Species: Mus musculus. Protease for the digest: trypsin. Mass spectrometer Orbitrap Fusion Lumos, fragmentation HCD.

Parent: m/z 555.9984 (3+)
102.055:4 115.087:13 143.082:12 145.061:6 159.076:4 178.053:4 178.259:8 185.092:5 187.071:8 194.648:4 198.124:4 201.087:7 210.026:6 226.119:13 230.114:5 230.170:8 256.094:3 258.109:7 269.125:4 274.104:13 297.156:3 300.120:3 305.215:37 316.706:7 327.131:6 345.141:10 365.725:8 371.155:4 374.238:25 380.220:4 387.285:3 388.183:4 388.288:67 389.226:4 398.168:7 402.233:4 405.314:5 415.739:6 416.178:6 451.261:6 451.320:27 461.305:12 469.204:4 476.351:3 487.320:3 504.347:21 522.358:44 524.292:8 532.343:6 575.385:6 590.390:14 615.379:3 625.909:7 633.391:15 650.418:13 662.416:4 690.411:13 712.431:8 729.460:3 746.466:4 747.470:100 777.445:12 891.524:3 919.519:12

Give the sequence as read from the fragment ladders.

The precursor sits at m/z 555.9984 with charge 3+, so the neutral mass is 1664.973 Da.

y ladder, starting at 19.018 for water plus a proton, read from the C-terminus:
y1 451.320: +432.302 = K(+304.21)
y2 522.358: +71.038 = A
y3 650.418: +128.060 = Q
y4 747.470: +97.052 = P
Taking the last y ion from MH+ leaves 918.51 = a stretch of undetermined residues

From the N-terminus, the b series, with one proton (1.007) as its origin:
b2 143.082: +142.075 = maybe A + A
b3 230.114: +87.032 = S
b ion 416.178: +186.064 = perhaps W, or A + D, or E + G (order unknown)
b ion 919.519: +503.341 = perhaps A + K(+304.21) (order unknown)

Result: (142.075 Da)S(186.064 Da)(503.341 Da)PQAK(+304.21), incomplete where a mass is shown.

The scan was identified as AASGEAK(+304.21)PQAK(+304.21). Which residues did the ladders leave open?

Gap 142.075 -> AA (142.074)
Gap 186.064 -> GE (186.064)
Gap 503.341 -> AK(+304.21) (503.339)
The whole peptide comes to 1664.971 Da, against 1664.973 measured.

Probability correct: 0.99
Peak identities: 102.055 [immonium E], 115.087 [a2], 143.082 [b2], 145.061 [int SG], 159.076 [int AS], 187.071 [int GE], 198.124 [int PQ-28], 201.087 [int EA], 226.119 [int PQ], 230.114 [b3], 256.094 [int SGE-18], 258.109 [int GEA], 269.125 [b4-18], 274.104 [int SGE], 297.156 [int PQA], 305.215 [cleaved tag], 345.141 [int ASGE], 365.725 [y4-17^2], 374.238 [y4^2], 388.183 [a5], 398.168 [b5-18], 416.178 [b5], 451.261 [b7-18^2], 451.320 [y1], 469.204 [b6-18], 504.347 [y2-18], 522.358 [y2], 590.390 [y5^2], 625.909 [y6^2], 633.391 [y3-17], 650.418 [y3], 690.411 [int GEAK(+304.21)], 729.460 [y4-18], 747.470 [y4], 891.524 [a7], 919.519 [b7]